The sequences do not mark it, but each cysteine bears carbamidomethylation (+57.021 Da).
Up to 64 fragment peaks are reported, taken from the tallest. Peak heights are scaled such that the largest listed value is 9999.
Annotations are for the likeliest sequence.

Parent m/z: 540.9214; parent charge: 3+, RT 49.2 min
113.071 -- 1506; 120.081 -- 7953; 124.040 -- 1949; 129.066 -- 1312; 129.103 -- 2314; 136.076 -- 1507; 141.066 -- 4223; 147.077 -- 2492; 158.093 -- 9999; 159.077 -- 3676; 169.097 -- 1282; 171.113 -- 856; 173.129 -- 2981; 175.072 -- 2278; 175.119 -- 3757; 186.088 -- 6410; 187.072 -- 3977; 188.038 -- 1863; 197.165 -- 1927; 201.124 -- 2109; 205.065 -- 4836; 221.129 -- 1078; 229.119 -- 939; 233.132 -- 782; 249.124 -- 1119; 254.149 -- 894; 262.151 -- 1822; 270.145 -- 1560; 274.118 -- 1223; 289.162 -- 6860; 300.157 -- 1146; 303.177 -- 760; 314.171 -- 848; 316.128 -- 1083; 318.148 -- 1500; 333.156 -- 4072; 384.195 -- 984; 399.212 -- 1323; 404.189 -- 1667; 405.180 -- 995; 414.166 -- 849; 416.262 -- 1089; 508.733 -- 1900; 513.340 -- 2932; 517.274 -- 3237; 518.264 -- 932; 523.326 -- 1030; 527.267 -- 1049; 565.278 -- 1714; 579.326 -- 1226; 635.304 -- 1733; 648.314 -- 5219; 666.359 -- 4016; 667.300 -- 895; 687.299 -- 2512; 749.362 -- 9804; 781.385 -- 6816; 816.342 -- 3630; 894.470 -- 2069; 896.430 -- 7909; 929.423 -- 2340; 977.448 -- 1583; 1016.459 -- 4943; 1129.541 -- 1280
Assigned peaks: 175.119 -> y1 | 262.151 -> y2 | 399.212 -> y3 | 527.267 -> y4 | 687.299 -> y5 | 816.342 -> y6 | 929.423 -> y7 | 1016.459 -> y8 | 508.733 -> y8^2+ | 1129.541 -> y9 | 565.278 -> y9^2+ | 667.300 -> y11^2+ | 175.072 -> b2 | 158.093 -> y1-NH3 | 635.304 -> y11-CH4SO^2+ | 270.145 -> b3-H2O | 147.077 -> a2 | 318.148 -> int(IGM(ox)) | 405.180 -> int(SIGM(ox))
First choice: SSIGM(ox)ISLECQHSR
How sure: confident
PTMs: oxidation on M5; Error: +1.7 ppm; Bonds covered: 11 of 13; Organism: Paracoccus denitrificans; Residues the ladder does not order: G4-M5
Likely also present: DALDSYIQR (2+), giving 187.072 -> b2 | 300.157 -> b3 | 303.177 -> y2 | 416.262 -> y3 | 579.326 -> y4 | 666.359 -> y5 | 781.385 -> y6 | 894.470 -> y7

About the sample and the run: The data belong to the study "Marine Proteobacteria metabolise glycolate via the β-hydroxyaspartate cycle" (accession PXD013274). Organism: Paracoccus denitrificans PD1222. The sample: strain: PD1222; material: cells; time: mid-exponential phase; extract: SDS lysate, tryptic peptides (SP3). Cleaved with trypsin. These spectra were measured on Q Exactive.